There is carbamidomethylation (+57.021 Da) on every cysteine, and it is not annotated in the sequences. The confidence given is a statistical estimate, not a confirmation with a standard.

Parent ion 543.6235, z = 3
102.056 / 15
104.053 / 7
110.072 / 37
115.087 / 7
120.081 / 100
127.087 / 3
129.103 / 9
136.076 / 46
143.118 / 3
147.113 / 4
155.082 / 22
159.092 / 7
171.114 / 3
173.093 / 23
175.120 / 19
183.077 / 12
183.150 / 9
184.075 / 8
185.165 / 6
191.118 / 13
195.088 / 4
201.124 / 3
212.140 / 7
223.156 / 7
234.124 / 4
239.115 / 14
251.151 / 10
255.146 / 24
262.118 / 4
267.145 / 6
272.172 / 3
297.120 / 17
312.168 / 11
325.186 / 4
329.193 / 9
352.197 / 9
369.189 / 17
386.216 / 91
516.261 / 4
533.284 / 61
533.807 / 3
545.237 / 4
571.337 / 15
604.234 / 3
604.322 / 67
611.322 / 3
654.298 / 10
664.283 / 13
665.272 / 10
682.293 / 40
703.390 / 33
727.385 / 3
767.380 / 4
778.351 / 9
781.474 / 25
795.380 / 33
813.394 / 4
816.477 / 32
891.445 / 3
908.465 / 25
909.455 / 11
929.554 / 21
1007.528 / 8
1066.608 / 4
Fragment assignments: {"102.056": "a1", "110.072": "immonium H", "120.081": "immonium F", "127.087": "internal GP-CO", "143.118": "internal VA-CO", "155.082": "internal GP", "171.114": "internal VA", "173.093": "a2", "175.120": "y1", "183.077": "b2-H2O", "223.156": "internal HL-CO", "234.124": "internal NF-CO", "239.115": "internal TH", "251.151": "internal HL", "255.146": "y2-NH3", "262.118": "internal NF", "267.145": "y5^2", "272.172": "y2", "297.120": "b3-H2O", "312.168": "y3-NH3", "329.193": "y3", "352.197": "y7^2", "369.189": "y4-NH3", "386.216": "y4", "516.261": "y5-NH3", "533.284": "y5", "533.807": "y10^2", "545.237": "b5-H2O", "604.322": "y6", "682.293": "b6-H2O", "703.390": "y7", "795.380": "b7-H2O", "813.394": "b7", "816.477": "y8", "908.465": "b8-H2O", "909.455": "b8-NH3", "929.554": "y9", "1007.528": "b9-H2O", "1066.608": "y10"}
Interpretation: EANFTHLLVAFGGPR - 0.99
PTMs: none | Monoisotopic mass: 1627.8471 Da | Precursor error: +1.0 ppm | Explained intensity: 78% | Bonds covered: 10 of 14 | From protein: Deoxyribose-phosphate aldolase 2 (NCU00597, Q7SI54) | Observed mass: 1627.849 Da | Order not fixed by the main ion series: E1-T5

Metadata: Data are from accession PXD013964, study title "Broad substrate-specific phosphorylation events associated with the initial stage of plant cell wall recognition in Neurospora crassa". Sample: Neurospora crassa. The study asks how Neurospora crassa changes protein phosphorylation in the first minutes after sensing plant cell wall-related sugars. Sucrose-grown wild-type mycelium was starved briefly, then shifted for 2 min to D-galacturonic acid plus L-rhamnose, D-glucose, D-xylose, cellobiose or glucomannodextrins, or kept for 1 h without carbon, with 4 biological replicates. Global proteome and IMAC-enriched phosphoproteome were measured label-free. Sample details: strain: FGSC 2489; genotype: wild type; medium: Vogel's salts, pre-grown on 2% sucrose; treatment: D-xylose; dose: 2 mM; time: 2 minute. Peptides were generated by digestion with trypsin. Instrument: Q Exactive.